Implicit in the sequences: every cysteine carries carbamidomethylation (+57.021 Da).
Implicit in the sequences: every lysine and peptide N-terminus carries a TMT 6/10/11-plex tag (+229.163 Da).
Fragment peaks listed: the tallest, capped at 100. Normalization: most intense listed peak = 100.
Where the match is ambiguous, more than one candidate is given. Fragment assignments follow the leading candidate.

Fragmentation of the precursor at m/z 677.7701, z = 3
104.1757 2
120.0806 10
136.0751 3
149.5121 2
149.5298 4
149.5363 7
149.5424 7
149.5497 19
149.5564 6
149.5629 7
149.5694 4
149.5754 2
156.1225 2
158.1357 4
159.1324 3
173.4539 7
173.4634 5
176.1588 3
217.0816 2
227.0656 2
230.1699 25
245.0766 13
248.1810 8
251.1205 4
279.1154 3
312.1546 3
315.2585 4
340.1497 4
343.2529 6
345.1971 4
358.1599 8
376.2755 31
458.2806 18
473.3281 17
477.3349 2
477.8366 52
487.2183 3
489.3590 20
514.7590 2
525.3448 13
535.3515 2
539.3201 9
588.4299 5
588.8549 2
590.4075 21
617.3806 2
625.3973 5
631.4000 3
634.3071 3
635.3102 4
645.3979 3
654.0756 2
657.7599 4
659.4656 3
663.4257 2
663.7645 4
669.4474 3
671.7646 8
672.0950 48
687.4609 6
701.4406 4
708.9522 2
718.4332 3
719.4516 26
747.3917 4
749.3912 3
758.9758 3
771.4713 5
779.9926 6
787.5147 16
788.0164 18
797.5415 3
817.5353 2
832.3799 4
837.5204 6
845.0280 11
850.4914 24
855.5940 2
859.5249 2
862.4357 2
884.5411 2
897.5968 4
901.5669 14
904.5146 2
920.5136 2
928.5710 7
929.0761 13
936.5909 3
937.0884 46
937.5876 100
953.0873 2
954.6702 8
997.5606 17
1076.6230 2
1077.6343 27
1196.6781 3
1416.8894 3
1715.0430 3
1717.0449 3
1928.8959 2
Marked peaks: {"376.2755": "y(1)", "473.3281": "y(2)", "855.5940": "y(5)", "954.6702": "y(6)", "477.8366": "y(6)(2+)", "535.3515": "y(7)(2+)", "787.5147": "y(9)(2+)", "525.3448": "y(9)(3+)", "845.0280": "y(10)(2+)", "343.2529": "b(1)", "458.2806": "b(2)", "1077.6343": "b(5)", "539.3201": "b(5)(2+)", "588.8549": "b(6)(2+)", "645.3979": "b(7)(2+)", "779.9926": "b(9)(2+)", "771.4713": "b(9)-17(2+)", "315.2585": "a(1)", "671.7646": "prec-18(3+)", "672.0950": "prec-17(3+)", "120.0806": "imm(F)", "230.1699": "cleaved tag", "788.0164": "y(9)(2+) M+1"}
Call: LDFKDVLLRPK (secure, 99%)
Molecular formula: C87[13C]12H166N19[15N]3O22
Theoretical neutral mass: 2030.2861 Da
Intensity explained: 38%
Bond coverage: 8 of 10
Neutral mass: 2030.288 Da
Order not shown by the fragments: F3-K4, L8-R9

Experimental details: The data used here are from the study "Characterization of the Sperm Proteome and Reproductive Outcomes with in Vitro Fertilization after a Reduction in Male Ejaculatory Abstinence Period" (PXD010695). organism=Homo sapiens. Recorded for this sample: material: sperm from semen; clinical group: normal. Protease: trypsin. Instrument: Orbitrap Fusion (fragmentation by HCD).